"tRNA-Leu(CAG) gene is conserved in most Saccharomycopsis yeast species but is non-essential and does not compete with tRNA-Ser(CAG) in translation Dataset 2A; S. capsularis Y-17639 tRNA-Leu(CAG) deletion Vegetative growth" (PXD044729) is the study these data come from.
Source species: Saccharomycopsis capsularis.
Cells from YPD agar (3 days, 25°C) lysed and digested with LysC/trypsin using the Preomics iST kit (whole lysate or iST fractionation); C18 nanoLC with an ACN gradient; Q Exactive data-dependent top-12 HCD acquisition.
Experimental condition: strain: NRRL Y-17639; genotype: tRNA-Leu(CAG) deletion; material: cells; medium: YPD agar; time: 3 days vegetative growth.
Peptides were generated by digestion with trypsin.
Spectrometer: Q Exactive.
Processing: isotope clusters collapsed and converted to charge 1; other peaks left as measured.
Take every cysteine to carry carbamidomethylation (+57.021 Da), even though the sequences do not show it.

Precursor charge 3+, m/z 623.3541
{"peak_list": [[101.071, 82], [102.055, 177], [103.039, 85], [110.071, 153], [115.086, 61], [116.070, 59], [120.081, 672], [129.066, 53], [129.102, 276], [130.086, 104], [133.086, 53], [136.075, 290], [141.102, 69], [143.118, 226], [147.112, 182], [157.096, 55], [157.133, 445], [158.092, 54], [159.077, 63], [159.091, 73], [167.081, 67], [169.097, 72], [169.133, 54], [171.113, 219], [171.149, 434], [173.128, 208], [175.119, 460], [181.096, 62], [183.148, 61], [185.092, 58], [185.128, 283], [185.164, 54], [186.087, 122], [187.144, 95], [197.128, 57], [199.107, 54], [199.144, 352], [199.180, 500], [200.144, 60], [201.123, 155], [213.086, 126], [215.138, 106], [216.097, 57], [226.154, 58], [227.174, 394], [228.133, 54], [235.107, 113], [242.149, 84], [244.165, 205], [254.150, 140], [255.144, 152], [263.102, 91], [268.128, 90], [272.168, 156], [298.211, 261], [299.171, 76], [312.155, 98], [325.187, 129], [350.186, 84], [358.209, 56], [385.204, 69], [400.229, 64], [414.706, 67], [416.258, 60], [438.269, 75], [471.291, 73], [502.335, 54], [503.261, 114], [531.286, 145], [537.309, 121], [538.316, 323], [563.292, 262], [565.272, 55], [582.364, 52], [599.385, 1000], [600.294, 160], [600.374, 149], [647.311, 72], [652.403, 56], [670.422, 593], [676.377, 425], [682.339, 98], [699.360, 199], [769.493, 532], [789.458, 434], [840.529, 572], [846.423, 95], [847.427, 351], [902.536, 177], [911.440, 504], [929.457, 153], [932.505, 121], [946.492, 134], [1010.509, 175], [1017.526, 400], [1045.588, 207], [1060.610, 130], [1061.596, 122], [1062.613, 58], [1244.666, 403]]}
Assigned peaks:
  102.06 Imm-E
  157.10 a2
  158.09 y1-NH3
  167.08 b2-H2O
  175.12 y1
  185.09 b2
  242.15 internal AVA
  268.13 b3-H2O
  385.20 b4
  502.34 y4
  582.36 y5-NH3
  599.39 y5
  600.29 b6
  670.42 y6
  682.34 b7-NH3
  699.36 b7
  769.49 y7
  840.53 y8
  911.44 b9-H2O
  929.46 b9
  1010.51 b10-H2O
Best match: PSTVTNVETVAVAPTILR (confidence 99%)
Modified residues: none
Elemental formula: C82H142N22O27
Theoretical neutral mass: 1867.0415 Da
Error: -0.5 ppm
Share of listed intensity explained: 29%
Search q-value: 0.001
Source protein: NADH dehydrogenase [ubiquinone] flavoprotein 1, mitochondrial (DASC09_044290, A0AAV5QQS4)
Protein positions: 241-258
Order not shown by the fragments: P1-S2, T3-V4, T5-N6, E8-T9, T15-L17